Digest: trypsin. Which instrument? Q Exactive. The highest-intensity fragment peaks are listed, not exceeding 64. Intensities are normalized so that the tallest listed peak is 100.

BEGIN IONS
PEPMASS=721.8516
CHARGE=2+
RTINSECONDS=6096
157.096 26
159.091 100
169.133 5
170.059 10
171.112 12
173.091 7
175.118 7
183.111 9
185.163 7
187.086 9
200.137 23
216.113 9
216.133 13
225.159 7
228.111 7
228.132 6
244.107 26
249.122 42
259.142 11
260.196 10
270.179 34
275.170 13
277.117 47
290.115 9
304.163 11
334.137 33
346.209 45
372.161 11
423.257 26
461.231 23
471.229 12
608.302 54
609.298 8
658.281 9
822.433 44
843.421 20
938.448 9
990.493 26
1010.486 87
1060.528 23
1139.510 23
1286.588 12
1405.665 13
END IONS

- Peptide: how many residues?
  Length: 14 residues.

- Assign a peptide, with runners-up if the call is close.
  GVFEGMTIFDAGAK
ID confidence: very high, 99%

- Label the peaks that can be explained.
    157.096 b2
  200.137 y2-H2O
  275.170 y3
  290.115 int(GMT)
  304.163 b3
  334.137 int(FEG)
  346.209 y4
  461.231 y5
  608.302 y6
  822.433 y8
  1010.486 y10
  1286.588 y12

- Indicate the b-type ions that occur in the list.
  b2 and b3.

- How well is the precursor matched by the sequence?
  The deviation from the calculated m/z of 721.8529 is -1.7 ppm.